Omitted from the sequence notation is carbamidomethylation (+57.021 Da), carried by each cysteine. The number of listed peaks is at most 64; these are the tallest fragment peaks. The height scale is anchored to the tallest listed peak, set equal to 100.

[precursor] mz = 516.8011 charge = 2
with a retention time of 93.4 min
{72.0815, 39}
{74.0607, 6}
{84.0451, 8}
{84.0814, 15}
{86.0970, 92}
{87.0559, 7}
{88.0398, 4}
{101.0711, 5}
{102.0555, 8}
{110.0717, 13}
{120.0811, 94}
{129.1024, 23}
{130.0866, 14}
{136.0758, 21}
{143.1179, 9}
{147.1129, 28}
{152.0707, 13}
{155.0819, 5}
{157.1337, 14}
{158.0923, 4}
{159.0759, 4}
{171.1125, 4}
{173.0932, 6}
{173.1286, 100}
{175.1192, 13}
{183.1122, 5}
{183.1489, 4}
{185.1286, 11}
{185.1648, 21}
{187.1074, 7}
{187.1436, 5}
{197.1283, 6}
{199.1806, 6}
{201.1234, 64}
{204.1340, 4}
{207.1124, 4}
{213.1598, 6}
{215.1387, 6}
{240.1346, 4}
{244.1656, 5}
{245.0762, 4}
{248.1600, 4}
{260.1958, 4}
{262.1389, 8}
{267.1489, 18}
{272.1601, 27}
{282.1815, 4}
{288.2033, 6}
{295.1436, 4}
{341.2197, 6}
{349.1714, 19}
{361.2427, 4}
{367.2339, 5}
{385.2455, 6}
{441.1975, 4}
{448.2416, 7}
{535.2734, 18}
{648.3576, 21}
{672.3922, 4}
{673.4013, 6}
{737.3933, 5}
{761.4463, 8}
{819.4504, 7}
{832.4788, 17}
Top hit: SLAIISVSDK [secure, 99%]
PTMs: none
Calculated mass: 1031.5863 Da
Matched intensity: 60%
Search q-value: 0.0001
Source protein: Bifunctional purine biosynthesis protein ATIC (atic-1, Q95QQ4)
Location: 6-15
Peak annotations: 72.0815 imm. V | 84.0814 imm. K-NH3 | 86.0970 imm. L/I | 88.0398 imm. D | 129.1024 y_1-H2O | 130.0866 y_1-NH3 | 147.1129 y_1 | 157.1337 internal LA-CO | 173.1286 a_2 | 183.1122 b_2-H2O | 185.1286 internal LA | 187.1074 internal SV | 201.1234 b_2 | 244.1656 a_3 | 262.1389 y_2 | 272.1601 b_3 | 349.1714 y_3 | 367.2339 b_4-H2O | 385.2455 b_4 | 448.2416 y_4 | 535.2734 y_5 | 648.3576 y_6 | 761.4463 y_7 | 832.4788 y_8

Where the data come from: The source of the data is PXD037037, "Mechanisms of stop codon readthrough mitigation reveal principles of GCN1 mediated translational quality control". Species in the dataset: Caenorhabditis elegans and Homo sapiens. Peptides were produced with trypsin as the protease. The measurements used Q Exactive HF as the mass spectrometer and HCD for fragmentation.